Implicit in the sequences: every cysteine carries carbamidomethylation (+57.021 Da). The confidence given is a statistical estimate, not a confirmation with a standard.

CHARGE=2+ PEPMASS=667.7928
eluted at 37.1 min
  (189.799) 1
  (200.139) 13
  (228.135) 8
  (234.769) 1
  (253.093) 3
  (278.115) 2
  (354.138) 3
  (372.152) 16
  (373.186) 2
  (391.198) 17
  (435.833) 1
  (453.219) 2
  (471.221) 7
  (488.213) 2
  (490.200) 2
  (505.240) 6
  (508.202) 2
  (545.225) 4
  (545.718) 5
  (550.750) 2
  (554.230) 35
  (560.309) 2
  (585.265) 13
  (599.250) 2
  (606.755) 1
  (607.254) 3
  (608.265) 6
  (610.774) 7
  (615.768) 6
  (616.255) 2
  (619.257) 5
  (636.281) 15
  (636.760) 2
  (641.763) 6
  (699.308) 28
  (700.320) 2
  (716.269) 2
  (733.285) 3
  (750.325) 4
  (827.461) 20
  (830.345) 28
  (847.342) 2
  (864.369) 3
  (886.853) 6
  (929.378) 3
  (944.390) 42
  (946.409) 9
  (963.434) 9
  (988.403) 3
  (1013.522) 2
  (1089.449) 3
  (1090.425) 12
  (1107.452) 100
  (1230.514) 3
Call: NIYNMNNVHDT [99%]
Mods: none | Chemical formula: C55H83N17O20S | Matched intensity: 84% | Bond coverage: 10 of 10 | Taxon: Plasmodium falciparum | Precursor neutral mass: 1333.571 Da | Termini: one end was not made by the enzyme | Order taken from the database: none
Ions assigned: a2 (200.139), b2 (228.135), HD internal (253.093), YN internal (278.115), y3-H2O (354.138), y3 (372.152), b3-H2O (373.186), b3 (391.198), y4 (471.221), b4-NH3 (488.213), b4 (505.240), y9-H2O²⁺ (545.225), y9-NH3²⁺ (545.718), b9²⁺ (550.750), y9²⁺ (554.230), y5 (585.265), b10²⁺ (608.265), y10²⁺ (610.774), b5-NH3 (619.257), b5 (636.281), y6 (699.308), b6 (750.325), y7 (830.345), b7-NH3 (847.342), b7 (864.369), y8 (944.390), b8-NH3 (946.409), b8 (963.434), y9-H2O (1089.449), y9-NH3 (1090.425), y9 (1107.452)

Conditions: This one is from Plasmodium falciparum 3D7. Conditions of this sample: material: schizonts (in human erythrocytes); extract: anti-HA immunoprecipitate, SDS-PAGE gel band; fraction: gel band J. Digestion was done with trypsin. Spectra from Orbitrap Fusion Lumos, fragmentation method CID.